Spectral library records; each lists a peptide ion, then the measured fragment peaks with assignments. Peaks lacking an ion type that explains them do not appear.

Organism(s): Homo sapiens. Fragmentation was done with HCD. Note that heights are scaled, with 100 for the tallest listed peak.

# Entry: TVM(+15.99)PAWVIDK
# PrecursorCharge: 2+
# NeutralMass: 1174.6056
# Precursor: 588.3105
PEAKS
129.102:29 [y1-H2O]
130.086:19 [y1-NH3]
147.113:33 [y1]
159.092:9 [Imm-W]
169.097:7 [internal-PA]
173.129:100 [a2]
183.113:6 [b2-H2O]
185.165:6 [internal-VI-CO]
201.124:35 [b2]
213.161:4 [internal-VI]
245.096:6 [internal-M(+15.99)P]
258.124:5 [internal-AW]
262.140:21 [y2]
284.160:6 [b3-CH4SO]
286.155:6 [internal-WV]
316.132:7 [internal-M(+15.99)PA]
348.158:8 [b3]
355.177:34 [internal-PAW]
375.224:21 [y3]
414.736:5 [y7++]
454.245:38 [internal-PAWV]
456.253:28 [y8-CH4SO++]
474.292:17 [y4]
488.253:7 [y8++]
502.213:5 [internal-M(+15.99)PAW]
556.311:7 [precursor-CH4SO++]
567.331:5 [internal-PAWVI]
660.371:18 [y5]
682.355:8 [internal-PAWVID]
731.411:12 [y6]
828.462:60 [y7]
911.497:17 [y8-CH4SO]
975.496:17 [y8]
Chance of being right: 0.99

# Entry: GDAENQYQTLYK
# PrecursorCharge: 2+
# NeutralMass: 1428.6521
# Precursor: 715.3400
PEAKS
129.104:21 [y1-H2O]
130.088:25 [y1-NH3]
136.077:26 [Imm-Y]
145.062:5 [a2]
147.114:38 [y1]
173.057:8 [b2]
173.094:4 [internal-AE-CO]
201.088:40 [internal-AE]
216.099:10 [a3]
226.083:20 [b3-H2O]
243.110:11 [internal-NQ]
244.095:46 [b3]
292.132:6 [internal-QY]
292.166:5 [y2-H2O]
310.178:85 [y2]
315.130:6 [internal-AEN]
345.140:9 [a4]
355.128:21 [b4-H2O]
373.137:9 [b4]
423.263:23 [y3]
470.153:11 [b5-NH3]
524.308:65 [y4]
598.210:19 [b6-NH3]
634.363:8 [y5-H2O]
635.346:22 [y5-NH3]
652.370:49 [y5]
815.437:100 [y6]
926.460:23 [y7-NH3]
943.498:36 [y7]
1040.515:9 [y8-NH3]
1057.534:85 [y8]
Chance of being right: 0.99

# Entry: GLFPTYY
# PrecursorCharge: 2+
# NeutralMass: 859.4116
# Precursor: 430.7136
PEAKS
120.081:56 [Imm-F]
136.076:100 [Imm-Y]
143.118:49 [a2]
171.113:20 [b2]
181.097:16 [internal-PT-H2O]
182.081:65 [y1]
199.108:10 [internal-PT]
217.134:4 [internal-FP-CO]
237.124:10 [internal-TY-CO]
245.128:5 [internal-FP]
261.160:1 [internal-LF]
265.118:7 [internal-TY]
300.169:1 [b3-H2O]
318.182:6 [b3]
344.161:8 [internal-PTY-H2O]
345.143:13 [y2]
362.170:5 [internal-PTY]
446.199:2 [y3]
498.275:1 [b5-H2O]
509.242:2 [internal-FPTY]
543.244:10 [y4]
661.329:5 [b6-H2O]
690.317:9 [y5]
Chance of being right: 0.95

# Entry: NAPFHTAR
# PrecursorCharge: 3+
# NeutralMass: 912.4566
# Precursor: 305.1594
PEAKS
110.072:24 [Imm-H]
120.081:16 [Imm-F]
158.093:40 [a2]
175.120:23 [y1]
186.088:11 [b2]
217.134:34 [internal-PF-CO]
233.630:35 [y4-H2O++]
242.636:72 [y4++]
243.467:42 [y6+++]
245.128:5 [internal-PF]
246.157:18 [y2]
257.141:9 [internal-FH-CO]
285.135:29 [internal-FH]
307.165:36 [y5-H2O++]
316.170:100 [y5++]
329.194:4 [y3-H2O]
347.205:78 [y3]
355.690:11 [y6-H2O++]
364.698:59 [y6++]
382.189:3 [internal-PFH]
400.214:3 [y7++]
466.253:13 [y4-H2O]
484.265:81 [y4]
631.335:51 [y5]
Chance of being right: 0.99

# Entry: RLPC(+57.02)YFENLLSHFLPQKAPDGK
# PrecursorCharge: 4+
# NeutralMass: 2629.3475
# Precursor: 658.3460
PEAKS
101.071:31 [Imm-Q]
102.055:95 [Imm-E]
110.071:24 [Imm-H]
120.081:100 [Imm-F]
129.102:93 [y1-H2O]
136.076:82 [Imm-Y]
186.123:19 [y2-H2O]
204.134:65 [y2]
416.214:28 [y4]
420.732:18 [y8++]
487.251:24 [y5]
527.277:42 [b4]
662.857:27 [y12++]
719.396:50 [y13++]
809.748:18 [b20+++]
832.961:28 [y15++]
837.407:19 [b6]
840.452:43 [y8]
895.949:19 [b14++]
896.453:38 [b14++ isotope]
897.480:31 [y16++]
966.451:17 [b7]
Chance of being right: 0.99